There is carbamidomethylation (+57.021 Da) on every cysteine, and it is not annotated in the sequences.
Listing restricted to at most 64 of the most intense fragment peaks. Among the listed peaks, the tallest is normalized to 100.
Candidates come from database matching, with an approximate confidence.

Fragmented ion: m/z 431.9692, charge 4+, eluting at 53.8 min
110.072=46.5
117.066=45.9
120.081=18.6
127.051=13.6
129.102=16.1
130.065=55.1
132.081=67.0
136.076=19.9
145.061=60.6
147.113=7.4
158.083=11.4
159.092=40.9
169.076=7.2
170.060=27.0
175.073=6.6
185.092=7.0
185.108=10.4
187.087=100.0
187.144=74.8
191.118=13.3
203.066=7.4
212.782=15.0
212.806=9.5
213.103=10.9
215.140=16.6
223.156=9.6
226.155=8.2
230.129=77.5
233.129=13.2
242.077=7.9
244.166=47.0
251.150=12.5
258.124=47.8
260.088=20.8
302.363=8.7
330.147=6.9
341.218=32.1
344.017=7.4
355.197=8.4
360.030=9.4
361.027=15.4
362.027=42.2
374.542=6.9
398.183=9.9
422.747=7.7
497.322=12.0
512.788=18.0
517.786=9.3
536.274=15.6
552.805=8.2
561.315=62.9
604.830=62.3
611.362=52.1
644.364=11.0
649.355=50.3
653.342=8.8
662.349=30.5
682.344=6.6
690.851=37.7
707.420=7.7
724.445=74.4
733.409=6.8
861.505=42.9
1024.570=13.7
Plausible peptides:
1. AWSGDSPYHLNRPPK | secure
Modifications: none
Mass error: +2.7 ppm
Matched intensity: 61%
Bonds covered: 13 of 14
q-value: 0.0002
Protein match: Large ribosomal subunit protein uL5m (MRPL7, P36519)
Protein positions: 100-114
Observed mass: 1723.848 Da
Residues whose order the peaks leave open: A1-W2
Assignments:
110.072=46.5 = imm H
117.066=45.9 = internal-SG-CO
120.081=18.6 = unknown
127.051=13.6 = internal-SG-H2O
129.102=16.1 = y1-H2O
130.065=55.1 = unknown
132.081=67.0 = unknown
136.076=19.9 = imm Y
145.061=60.6 = internal-SG
147.113=7.4 = y1
158.083=11.4 = unknown
159.092=40.9 = imm W
169.076=7.2 = unknown
170.060=27.0 = unknown
175.073=6.6 = internal-DS-CO
185.092=7.0 = internal-SP
185.108=10.4 = unknown
187.087=100.0 = unknown
187.144=74.8 = unknown
191.118=13.3 = unknown
203.066=7.4 = internal-DS
212.782=15.0 = unknown
212.806=9.5 = unknown
213.103=10.9 = unknown
215.140=16.6 = unknown
223.156=9.6 = internal-HL-CO
226.155=8.2 = y2-H2O
230.129=77.5 = a2
233.129=13.2 = unknown
242.077=7.9 = internal-SGD-H2O
244.166=47.0 = y2
251.150=12.5 = internal-HL
258.124=47.8 = b2
260.088=20.8 = internal-SGD
302.363=8.7 = unknown
330.147=6.9 = unknown
341.218=32.1 = y3
344.017=7.4 = unknown
355.197=8.4 = unknown
360.030=9.4 = unknown
361.027=15.4 = unknown
362.027=42.2 = unknown
374.542=6.9 = y9^3
398.183=9.9 = internal-PYH
422.747=7.7 = y7-NH3^2
497.322=12.0 = y4
512.788=18.0 = y8^2
517.786=9.3 = unknown
536.274=15.6 = unknown
552.805=8.2 = y9-NH3^2
561.315=62.9 = y9^2
604.830=62.3 = y10^2
611.362=52.1 = y5
644.364=11.0 = unknown
649.355=50.3 = unknown
653.342=8.8 = y11-H2O^2
662.349=30.5 = y11^2
682.344=6.6 = y12-NH3^2
690.851=37.7 = y12^2
707.420=7.7 = y6-NH3
724.445=74.4 = y6
733.409=6.8 = unknown
861.505=42.9 = y7
1024.570=13.7 = y8

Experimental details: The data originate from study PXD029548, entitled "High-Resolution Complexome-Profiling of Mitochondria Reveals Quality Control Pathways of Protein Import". The biological material was derived from Saccharomyces cerevisiae. Conditions of this sample: material: isolated mitochondria; extract: digitonin-solubilised protein complexes, blue native gel slice; fraction: gel slice 113. Protein digestion was performed with trypsin. Data were collected on Orbitrap Exploris 480.